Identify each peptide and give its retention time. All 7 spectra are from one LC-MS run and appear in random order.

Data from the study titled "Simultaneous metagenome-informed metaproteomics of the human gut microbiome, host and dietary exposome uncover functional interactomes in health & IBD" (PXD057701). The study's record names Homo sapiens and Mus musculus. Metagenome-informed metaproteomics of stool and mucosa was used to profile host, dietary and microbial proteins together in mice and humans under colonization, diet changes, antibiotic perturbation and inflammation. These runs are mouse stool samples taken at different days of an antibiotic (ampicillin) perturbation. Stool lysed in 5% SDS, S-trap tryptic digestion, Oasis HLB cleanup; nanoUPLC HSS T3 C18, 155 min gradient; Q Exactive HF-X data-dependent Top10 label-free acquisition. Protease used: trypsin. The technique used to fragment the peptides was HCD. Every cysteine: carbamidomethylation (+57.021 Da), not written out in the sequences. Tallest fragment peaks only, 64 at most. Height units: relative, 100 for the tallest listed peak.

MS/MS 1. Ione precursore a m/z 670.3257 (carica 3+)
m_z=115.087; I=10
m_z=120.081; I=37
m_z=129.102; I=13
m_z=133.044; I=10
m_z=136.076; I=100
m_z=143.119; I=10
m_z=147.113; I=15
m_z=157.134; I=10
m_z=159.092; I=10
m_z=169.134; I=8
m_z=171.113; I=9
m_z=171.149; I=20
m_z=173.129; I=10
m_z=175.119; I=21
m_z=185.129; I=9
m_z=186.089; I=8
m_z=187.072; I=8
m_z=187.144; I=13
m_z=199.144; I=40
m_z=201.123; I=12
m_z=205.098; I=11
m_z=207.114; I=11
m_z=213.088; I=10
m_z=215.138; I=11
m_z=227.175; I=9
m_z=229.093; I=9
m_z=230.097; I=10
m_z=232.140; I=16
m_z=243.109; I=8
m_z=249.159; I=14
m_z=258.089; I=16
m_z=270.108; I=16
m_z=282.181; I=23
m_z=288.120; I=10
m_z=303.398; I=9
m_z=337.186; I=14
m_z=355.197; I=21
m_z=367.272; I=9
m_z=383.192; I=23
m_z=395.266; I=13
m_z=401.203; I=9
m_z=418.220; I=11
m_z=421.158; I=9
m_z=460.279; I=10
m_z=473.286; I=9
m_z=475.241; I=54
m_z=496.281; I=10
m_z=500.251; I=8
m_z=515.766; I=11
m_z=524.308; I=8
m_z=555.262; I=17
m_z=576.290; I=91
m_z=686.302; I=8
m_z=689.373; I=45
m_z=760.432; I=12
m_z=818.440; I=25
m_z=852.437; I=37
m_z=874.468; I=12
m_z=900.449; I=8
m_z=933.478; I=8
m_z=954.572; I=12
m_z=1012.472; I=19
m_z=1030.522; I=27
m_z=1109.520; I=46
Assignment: EGTILANNSPCYITGWGR (0.99)
Fragment annotation:
C(cam) immonium: 133.044
Y immonium: 136.076
LA-CO internal: 157.134
W immonium: 159.092
y1: 175.119
LA internal: 185.129
AN internal: 186.089
b2: 187.072
TI-CO internal: 187.144
TI internal: 215.138
IL internal: 227.175
NN internal: 229.093
PC-CO internal: 230.097
y2: 232.140
PC internal: 258.089
b3-H2O: 270.108
b3: 288.120
b4-H2O: 383.192
b4: 401.203
y3: 418.220
PCY internal: 421.158
y4: 475.241
b5-H2O: 496.281
y9 2+: 555.262
y5: 576.290
y6: 689.373
y7: 852.437
b9: 900.449
y8: 1012.472
y9: 1109.520
RT: 71.6 min

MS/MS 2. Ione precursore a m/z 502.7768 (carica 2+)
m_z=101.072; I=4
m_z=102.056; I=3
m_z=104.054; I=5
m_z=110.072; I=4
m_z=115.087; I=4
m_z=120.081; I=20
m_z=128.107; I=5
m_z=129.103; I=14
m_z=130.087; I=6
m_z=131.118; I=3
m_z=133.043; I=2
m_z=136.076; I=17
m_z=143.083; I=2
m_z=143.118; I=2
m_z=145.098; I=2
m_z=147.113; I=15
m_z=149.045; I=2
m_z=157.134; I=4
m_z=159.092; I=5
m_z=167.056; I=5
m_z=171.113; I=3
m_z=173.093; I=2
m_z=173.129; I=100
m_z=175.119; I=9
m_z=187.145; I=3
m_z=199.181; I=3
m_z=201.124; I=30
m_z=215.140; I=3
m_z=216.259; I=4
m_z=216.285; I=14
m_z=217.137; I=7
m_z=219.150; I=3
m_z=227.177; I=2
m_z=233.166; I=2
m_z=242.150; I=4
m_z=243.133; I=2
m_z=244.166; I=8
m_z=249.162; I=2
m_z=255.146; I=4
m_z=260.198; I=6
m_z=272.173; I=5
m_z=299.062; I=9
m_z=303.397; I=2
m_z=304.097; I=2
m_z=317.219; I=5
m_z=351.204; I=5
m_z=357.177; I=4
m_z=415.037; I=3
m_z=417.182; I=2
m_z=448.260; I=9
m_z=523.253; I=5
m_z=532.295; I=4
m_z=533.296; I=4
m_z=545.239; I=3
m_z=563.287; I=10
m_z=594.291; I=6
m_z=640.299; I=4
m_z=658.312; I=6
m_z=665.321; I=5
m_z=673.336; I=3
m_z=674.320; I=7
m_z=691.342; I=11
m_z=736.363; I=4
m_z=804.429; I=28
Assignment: SILQDMGIK (0.99)
Fragment annotation:
Q immonium: 101.072
M immonium: 104.054
y1-H2O: 129.103
y1-NH3: 130.087
GI-CO internal: 143.118
y1: 147.113
GI internal: 171.113
a2: 173.129
IL-CO internal: 199.181
b2: 201.124
IL internal: 227.177
LQ internal: 242.150
y2: 260.198
DMG internal: 304.097
y3: 317.219
LQD internal: 357.177
DMGI internal: 417.182
y4: 448.260
y5: 563.287
y6-H2O: 673.336
y6-NH3: 674.320
y6: 691.342
y7: 804.429
RT: 67.6 min

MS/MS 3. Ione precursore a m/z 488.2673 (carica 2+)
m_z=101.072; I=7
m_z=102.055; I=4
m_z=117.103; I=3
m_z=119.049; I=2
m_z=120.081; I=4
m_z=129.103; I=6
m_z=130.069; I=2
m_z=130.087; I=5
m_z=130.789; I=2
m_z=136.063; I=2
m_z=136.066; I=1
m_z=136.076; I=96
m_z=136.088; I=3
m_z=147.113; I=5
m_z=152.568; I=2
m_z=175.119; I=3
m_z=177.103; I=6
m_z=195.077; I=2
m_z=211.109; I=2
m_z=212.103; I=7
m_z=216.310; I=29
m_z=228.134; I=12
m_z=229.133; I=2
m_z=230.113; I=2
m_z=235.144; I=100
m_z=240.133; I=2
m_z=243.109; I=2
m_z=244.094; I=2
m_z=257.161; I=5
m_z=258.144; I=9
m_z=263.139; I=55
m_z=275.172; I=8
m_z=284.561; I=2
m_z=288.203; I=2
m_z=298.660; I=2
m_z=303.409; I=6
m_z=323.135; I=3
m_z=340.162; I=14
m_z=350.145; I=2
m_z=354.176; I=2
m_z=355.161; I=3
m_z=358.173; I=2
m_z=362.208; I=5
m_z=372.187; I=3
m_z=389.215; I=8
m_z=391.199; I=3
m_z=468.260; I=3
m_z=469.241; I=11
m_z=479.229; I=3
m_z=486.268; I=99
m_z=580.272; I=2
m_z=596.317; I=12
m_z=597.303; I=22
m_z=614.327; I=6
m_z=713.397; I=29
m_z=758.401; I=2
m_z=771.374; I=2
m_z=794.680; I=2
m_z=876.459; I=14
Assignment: VYVQPNQK (0.99)
Fragment annotation:
Q immonium: 101.072
y1-H2O: 129.103
y1-NH3: 130.087
Y immonium: 136.076
y1: 147.113
PN internal: 212.103
VQ internal: 228.134
a2: 235.144
NQ internal: 243.109
y2-H2O: 257.161
y2-NH3: 258.144
b2: 263.139
y2: 275.172
QPN internal: 340.162
b3: 362.208
y3-NH3: 372.187
y3: 389.215
YVQ internal: 391.199
y4-H2O: 468.260
y4-NH3: 469.241
y4: 486.268
y5-NH3: 597.303
y5: 614.327
y6: 713.397
y7: 876.459
RT: 18.3 min

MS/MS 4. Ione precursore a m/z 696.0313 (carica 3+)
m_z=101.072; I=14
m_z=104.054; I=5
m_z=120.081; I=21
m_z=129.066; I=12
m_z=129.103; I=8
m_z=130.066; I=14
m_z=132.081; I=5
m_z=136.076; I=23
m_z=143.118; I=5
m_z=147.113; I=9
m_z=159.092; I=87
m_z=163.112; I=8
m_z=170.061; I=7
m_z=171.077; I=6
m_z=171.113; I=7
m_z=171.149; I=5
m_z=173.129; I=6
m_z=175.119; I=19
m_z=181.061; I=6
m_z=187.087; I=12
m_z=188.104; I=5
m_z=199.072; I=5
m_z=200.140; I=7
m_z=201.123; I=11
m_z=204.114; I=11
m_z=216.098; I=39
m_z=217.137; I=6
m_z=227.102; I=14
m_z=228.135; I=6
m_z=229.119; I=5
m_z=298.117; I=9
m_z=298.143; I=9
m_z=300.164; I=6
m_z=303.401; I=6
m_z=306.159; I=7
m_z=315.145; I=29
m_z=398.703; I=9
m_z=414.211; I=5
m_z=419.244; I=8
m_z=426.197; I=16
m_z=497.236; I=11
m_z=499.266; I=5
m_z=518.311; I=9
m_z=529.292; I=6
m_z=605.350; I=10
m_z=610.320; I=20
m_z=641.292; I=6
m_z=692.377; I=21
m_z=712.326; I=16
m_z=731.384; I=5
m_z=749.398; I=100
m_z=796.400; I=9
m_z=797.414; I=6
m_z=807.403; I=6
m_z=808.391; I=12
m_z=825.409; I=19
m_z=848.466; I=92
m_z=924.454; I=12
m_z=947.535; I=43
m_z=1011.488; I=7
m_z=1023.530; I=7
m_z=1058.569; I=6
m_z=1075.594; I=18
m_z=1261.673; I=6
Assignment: TNPEAQALWQVVGSSVIMR (0.99)
Fragment annotation:
Q immonium: 101.072
M immonium: 104.054
W immonium: 159.092
y1: 175.119
a2: 188.104
b2-NH3: 199.072
QV-CO internal: 200.140
b2: 216.098
PE internal: 227.102
QV internal: 228.135
y2: 306.159
WQ internal: 315.145
WQV internal: 414.211
y3: 419.244
PEAQ internal: 426.197
PEAQA internal: 497.236
QALW internal: 499.266
y4: 518.311
y10-H2O 2+: 529.292
y5: 605.350
PEAQAL internal: 610.320
b6: 641.292
y6: 692.377
b7: 712.326
y7-H2O: 731.384
y7: 749.398
a8: 797.414
b8-H2O: 807.403
b8-NH3: 808.391
b8: 825.409
y8: 848.466
y9: 947.535
b9: 1011.488
y10-NH3: 1058.569
y10: 1075.594
y11: 1261.673
RT: 99.3 min

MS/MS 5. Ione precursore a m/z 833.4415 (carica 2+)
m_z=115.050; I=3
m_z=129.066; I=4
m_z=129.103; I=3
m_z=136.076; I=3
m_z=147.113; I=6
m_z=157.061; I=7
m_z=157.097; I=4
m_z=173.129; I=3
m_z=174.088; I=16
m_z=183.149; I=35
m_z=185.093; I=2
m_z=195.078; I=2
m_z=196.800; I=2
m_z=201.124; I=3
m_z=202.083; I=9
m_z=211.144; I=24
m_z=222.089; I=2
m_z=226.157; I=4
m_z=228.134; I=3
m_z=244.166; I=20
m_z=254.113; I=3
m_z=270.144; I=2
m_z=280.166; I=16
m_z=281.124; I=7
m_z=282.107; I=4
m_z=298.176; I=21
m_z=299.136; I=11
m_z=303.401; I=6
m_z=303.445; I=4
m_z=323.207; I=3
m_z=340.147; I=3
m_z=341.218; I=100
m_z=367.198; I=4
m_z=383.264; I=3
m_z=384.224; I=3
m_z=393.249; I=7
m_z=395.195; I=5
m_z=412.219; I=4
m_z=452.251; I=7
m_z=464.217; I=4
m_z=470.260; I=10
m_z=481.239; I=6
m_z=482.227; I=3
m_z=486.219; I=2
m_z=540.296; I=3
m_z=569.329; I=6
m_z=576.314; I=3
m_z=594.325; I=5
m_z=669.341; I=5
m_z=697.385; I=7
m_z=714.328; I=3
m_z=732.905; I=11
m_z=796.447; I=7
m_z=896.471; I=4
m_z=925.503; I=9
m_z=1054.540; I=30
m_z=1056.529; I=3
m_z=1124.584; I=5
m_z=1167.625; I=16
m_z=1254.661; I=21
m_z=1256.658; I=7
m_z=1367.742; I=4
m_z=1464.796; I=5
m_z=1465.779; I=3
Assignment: NSPLSIEEVQVEPPK (0.99)
Fragment annotation:
y1-H2O: 129.103
y1: 147.113
SP-CO internal: 157.097
LS-CO internal: 173.129
a2: 174.088
PL-CO internal: 183.149
SP internal: 185.093
LS internal: 201.124
b2: 202.083
PL internal: 211.144
y2-H2O: 226.157
VQ internal: 228.134
y2: 244.166
SPL-H2O internal: 280.166
b3-H2O: 281.124
b3-NH3: 282.107
SPL internal: 298.176
b3: 299.136
y3-H2O: 323.207
y3: 341.218
a4: 384.224
b4-NH3: 395.195
b4: 412.219
y4-H2O: 452.251
y4: 470.260
b5-H2O: 481.239
b5-NH3: 482.227
EEVQ internal: 486.219
y5: 569.329
b6-H2O: 594.325
PLSIEE internal: 669.341
y6: 697.385
y13 2+: 732.905
y8: 925.503
y9: 1054.540
y10: 1167.625
y11: 1254.661
y12: 1367.742
y13: 1464.796
RT: 63.0 min

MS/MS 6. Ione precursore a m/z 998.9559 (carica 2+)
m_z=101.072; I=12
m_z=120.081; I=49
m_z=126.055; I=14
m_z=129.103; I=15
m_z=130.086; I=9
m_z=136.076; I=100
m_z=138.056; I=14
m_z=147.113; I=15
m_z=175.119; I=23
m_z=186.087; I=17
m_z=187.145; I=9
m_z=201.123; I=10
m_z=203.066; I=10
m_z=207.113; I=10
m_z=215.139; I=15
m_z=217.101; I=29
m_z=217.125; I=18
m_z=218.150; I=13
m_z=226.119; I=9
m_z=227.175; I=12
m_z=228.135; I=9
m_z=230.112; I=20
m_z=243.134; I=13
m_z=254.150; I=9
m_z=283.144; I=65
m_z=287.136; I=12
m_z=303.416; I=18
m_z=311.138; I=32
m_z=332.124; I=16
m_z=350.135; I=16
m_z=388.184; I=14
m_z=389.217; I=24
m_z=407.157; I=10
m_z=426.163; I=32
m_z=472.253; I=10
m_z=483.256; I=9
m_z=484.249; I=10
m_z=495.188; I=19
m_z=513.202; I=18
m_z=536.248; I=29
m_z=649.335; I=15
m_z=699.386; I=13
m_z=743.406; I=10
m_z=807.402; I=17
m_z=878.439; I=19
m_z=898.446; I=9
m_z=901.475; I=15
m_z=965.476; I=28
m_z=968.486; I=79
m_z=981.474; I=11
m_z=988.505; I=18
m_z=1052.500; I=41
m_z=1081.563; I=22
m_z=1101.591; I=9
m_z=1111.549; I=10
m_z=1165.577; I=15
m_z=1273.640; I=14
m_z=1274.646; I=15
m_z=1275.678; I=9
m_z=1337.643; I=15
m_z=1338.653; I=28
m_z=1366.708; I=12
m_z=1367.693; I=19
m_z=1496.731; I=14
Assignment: YFDSFGDLSSASAIM(ox)GNAK (0.99)
Fragment annotation:
F immonium: 120.081
y1-H2O: 129.103
y1-NH3: 130.086
Y immonium: 136.076
y1: 147.113
NA internal: 186.087
y2-NH3: 201.123
DS internal: 203.066
y2: 218.150
ASA internal: 230.112
a2: 283.144
b2: 311.138
FDS-H2O internal: 332.124
FDS internal: 350.135
y4: 389.217
DSFG internal: 407.157
b3: 426.163
y5-CH4SO: 472.253
b4-H2O: 495.188
b4: 513.202
y5: 536.248
y6: 649.335
y8-CH4SO: 743.406
y8: 807.402
y9: 878.439
y10-CH4SO: 901.475
y10: 965.476
y11-CH4SO: 988.505
y11: 1052.500
y12-CH4SO: 1101.591
y12: 1165.577
y14-CH4SO: 1273.640
y14-CH4SO iso1: 1274.646
y14: 1337.643
RT: 84.1 min

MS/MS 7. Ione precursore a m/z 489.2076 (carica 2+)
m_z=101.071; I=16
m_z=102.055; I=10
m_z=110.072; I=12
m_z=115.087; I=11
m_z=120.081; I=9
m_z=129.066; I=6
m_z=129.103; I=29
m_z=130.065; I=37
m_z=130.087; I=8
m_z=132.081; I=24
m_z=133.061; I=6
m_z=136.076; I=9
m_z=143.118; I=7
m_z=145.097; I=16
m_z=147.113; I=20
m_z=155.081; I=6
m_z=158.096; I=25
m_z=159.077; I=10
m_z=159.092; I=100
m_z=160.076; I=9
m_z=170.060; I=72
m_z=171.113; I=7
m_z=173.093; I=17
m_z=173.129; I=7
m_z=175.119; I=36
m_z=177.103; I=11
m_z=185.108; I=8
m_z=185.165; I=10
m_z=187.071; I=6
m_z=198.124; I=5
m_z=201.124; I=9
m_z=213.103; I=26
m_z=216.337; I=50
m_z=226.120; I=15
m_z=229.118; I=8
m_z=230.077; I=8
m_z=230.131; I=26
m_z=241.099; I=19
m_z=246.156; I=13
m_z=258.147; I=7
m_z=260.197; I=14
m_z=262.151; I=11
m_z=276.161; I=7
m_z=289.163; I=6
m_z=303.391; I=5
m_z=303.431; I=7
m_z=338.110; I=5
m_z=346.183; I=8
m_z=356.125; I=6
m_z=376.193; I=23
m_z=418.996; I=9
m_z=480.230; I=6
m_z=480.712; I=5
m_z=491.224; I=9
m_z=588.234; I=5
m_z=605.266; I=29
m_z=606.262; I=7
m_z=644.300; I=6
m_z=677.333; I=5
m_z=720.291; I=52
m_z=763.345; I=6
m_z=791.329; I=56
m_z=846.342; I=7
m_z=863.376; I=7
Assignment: WADNDNSR (0.99)
Fragment annotation:
W immonium: 159.092
y1: 175.119
a2: 230.131
y2: 262.151
y3: 376.193
y4: 491.224
y5-NH3: 588.234
y5: 605.266
y6: 720.291
y7: 791.329
RT: 16.4 min